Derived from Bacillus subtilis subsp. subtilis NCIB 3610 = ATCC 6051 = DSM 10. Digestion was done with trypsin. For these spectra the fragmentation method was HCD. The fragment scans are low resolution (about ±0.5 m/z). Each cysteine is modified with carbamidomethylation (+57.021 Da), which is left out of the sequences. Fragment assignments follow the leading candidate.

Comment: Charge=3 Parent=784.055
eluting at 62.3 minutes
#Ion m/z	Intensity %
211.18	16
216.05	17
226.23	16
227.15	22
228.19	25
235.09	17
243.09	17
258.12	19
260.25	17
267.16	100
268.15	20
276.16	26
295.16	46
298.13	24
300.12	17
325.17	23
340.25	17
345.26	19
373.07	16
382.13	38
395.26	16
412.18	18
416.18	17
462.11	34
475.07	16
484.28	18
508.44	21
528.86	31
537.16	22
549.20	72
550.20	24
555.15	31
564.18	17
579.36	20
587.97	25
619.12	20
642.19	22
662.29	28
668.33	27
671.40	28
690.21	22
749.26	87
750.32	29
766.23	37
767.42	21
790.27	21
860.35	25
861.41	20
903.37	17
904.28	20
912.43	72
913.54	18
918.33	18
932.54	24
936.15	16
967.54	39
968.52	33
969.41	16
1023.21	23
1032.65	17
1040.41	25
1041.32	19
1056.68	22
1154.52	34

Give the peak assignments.
276.16 (y2+ +EK) | 462.11 (y3+ +W) | 549.20 (y4+ +S) | 662.29 (y5+ +I) | 749.26 (y6+ +S) | 912.43 (y7+ +Y) | 1040.41 (y8+ +Q) | 1154.52 (y9+ +N) | 295.16 (b2+ +FF) | 382.13 (b3+ +S) | 258.12 (y2-H2O+) | 267.16 (a2+) | 550.20 (y4+ isotope) | 750.32 (y6+ isotope) | 913.54 (y7+ isotope) | 1041.32 (y8+ isotope)

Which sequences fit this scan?
FFSPINTEIFNQYSISWEK
Estimated confidence: high
Also possible: nothing close

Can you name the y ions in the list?
y2, y3, y4, y5, y6, y7, y8 and y9.

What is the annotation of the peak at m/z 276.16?
m/z 276.16 corresponds to y2+, i.e. the last 2 residues (EK), charge 1+.

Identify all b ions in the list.
b2 and b3.

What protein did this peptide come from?
RsbT co-antagonist protein RsbRA (rsbRA, P42409), residues 119 to 137.